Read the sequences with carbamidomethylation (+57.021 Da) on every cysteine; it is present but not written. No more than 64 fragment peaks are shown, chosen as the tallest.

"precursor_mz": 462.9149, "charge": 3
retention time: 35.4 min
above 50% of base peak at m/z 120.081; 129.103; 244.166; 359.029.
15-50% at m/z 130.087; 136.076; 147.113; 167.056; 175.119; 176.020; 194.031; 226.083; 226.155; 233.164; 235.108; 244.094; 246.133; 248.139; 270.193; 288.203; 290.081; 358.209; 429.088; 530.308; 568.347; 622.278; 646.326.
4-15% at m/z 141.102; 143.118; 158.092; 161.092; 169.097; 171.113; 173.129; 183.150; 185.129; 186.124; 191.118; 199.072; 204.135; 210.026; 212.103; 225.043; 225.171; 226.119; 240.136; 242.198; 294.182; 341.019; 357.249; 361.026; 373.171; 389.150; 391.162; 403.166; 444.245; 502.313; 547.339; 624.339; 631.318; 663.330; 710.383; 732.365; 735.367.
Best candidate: VKDTPTVCEIPK [0.90]
Elemental formula: C60H103N15O20S; Order not shown by the fragments: V1-T4, P5-V7, C8-E9
Interpreted peaks: y1 (147.113); y2 (244.166); y3 (357.249); y5 (646.326); b4 (444.245); y1-H2O (129.103); y1-NH3 (130.087); y2-H2O (226.155); b6-H2O (624.339)

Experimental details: Sample details: organism: Clostridium kluyveri-dominated enrichment culture; material: cell pellet; medium: mineral medium. Digestion enzyme: trypsin. Fragmentation: HCD; instrument: Q Exactive.